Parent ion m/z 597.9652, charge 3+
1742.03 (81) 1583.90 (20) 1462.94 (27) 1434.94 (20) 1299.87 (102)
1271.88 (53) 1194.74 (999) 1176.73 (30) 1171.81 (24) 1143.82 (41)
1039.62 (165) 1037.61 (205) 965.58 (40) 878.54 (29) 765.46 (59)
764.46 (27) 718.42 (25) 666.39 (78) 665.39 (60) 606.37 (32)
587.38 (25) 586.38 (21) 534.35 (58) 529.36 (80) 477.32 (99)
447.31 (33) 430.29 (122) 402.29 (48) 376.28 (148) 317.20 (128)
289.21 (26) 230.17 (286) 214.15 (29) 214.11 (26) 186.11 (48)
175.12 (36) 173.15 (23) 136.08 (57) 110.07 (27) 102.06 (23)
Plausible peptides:
1) SQQQDDIEELETK(+229.16) (prob. 0.60)
Fragment matches: [(102.06, "imm. E"), (230.17, "cleaved tag"), (376.28, "y1"), (477.32, "y2"), (606.37, "y3")]

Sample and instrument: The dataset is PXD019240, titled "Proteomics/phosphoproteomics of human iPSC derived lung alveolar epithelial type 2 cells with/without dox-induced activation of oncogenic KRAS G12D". The sample originates from Homo sapiens. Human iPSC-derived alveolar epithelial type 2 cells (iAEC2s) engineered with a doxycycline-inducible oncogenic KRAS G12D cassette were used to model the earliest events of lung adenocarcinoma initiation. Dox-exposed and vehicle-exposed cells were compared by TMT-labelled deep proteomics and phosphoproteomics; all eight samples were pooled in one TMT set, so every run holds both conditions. Recorded for this sample: strain: iPSC line with NKX2-1 GFP and SFTPC tdTomato reporters; material: iPSC-derived alveolar epithelial type 2 cells; genotype: doxycycline-inducible KRAS G12D in AAVS1; extract: whole proteome; tmt mix: doxycycline vs vehicle. The protein sample was treated with trypsin for digestion. The experiment used Q Exactive HF-X as its mass spectrometer. Processing: isotope clusters collapsed and converted to charge 1; other peaks left as measured.